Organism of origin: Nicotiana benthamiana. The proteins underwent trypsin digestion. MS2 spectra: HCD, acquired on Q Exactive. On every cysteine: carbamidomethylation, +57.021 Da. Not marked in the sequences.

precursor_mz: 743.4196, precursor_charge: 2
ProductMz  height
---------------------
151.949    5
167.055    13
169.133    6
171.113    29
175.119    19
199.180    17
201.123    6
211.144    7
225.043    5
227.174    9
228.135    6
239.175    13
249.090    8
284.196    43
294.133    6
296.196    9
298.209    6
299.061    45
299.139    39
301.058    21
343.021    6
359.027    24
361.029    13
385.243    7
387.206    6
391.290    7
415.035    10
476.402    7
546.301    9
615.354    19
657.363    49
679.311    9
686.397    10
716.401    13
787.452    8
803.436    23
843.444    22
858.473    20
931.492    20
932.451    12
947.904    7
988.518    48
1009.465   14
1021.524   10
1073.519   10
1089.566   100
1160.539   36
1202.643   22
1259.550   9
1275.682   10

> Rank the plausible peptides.
VALITGGASGIGAATAR (99%)

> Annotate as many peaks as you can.
175.12 is y1; 546.30 is y6; 716.40 is y8; 803.44 is y9; 931.49 is y11; 988.52 is y12; 1089.57 is y13; 1202.64 is y14; 171.11 is b2; 284.20 is b3; 228.14 is internal-GIG; 385.24 is internal-LITG